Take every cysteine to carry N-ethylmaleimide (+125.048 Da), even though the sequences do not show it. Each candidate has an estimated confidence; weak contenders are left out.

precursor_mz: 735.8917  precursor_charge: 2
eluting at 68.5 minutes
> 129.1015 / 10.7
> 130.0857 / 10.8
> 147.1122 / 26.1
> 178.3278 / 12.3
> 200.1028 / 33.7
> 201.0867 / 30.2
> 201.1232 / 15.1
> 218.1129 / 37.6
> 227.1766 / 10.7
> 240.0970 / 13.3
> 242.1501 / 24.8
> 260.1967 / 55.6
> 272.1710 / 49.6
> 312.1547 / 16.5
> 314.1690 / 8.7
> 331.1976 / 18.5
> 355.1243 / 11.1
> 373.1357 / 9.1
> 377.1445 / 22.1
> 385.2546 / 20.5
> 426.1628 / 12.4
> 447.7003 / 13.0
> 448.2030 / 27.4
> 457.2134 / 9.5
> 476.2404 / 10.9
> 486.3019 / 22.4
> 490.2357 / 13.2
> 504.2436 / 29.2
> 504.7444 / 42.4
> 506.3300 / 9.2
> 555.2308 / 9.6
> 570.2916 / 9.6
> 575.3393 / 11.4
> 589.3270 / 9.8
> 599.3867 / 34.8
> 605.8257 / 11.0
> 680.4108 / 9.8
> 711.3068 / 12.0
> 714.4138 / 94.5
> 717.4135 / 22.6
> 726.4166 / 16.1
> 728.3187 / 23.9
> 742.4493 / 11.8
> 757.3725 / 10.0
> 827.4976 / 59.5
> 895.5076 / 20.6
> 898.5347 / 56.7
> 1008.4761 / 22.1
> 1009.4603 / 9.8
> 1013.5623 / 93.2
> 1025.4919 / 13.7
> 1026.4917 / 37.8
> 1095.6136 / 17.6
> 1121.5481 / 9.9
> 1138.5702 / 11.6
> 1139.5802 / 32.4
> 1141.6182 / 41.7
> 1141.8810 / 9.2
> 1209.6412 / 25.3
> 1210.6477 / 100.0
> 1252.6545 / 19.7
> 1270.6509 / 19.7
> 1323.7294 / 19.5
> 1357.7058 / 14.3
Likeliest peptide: LSEQDAIDLTLPR
Posterior probability: 99%
Modifications: none
Molecular formula: C63H107N17O23
Theoretical neutral mass: 1469.7726 Da
Intensity explained: 38%
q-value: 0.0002
From protein: DNA replication complex GINS protein PSF3 (FGENESH: predicted gene_2.341, A0A0K3CDS8)
Location: 55-67
Organism: Rhodotorula toruloides
Observed mass: 1469.769 Da
Peak identities: 201.1232 = b2 | 272.1710 = y2 | 312.1547 = b3-H2O | 355.1243 = int EQD-H2O | 373.1357 = int EQD | 385.2546 = y3 | 486.3019 = y4 | 599.3867 = y5 | 714.4138 = y6 | 757.3725 = b7 | 827.4976 = y7 | 898.5347 = y8 | 1013.5623 = y9 | 1141.6182 = y10 | 1252.6545 = y11-H2O | 1270.6509 = y11 | 1357.7058 = y12

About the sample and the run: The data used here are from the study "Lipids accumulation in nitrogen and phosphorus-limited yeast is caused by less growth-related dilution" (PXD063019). The study covers Yarrowia lipolytica and Rhodotorula toruloides. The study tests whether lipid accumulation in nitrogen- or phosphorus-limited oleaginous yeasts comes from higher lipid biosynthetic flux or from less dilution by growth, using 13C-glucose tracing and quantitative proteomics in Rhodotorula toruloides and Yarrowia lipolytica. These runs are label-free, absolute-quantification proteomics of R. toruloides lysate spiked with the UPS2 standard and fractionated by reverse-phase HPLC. Sample details: strain: IFO0880; material: cells; method: label-free data-dependent acquisition, Orbitrap Fusion Lumos. Digested with trypsin. How were the ions fragmented? By HCD.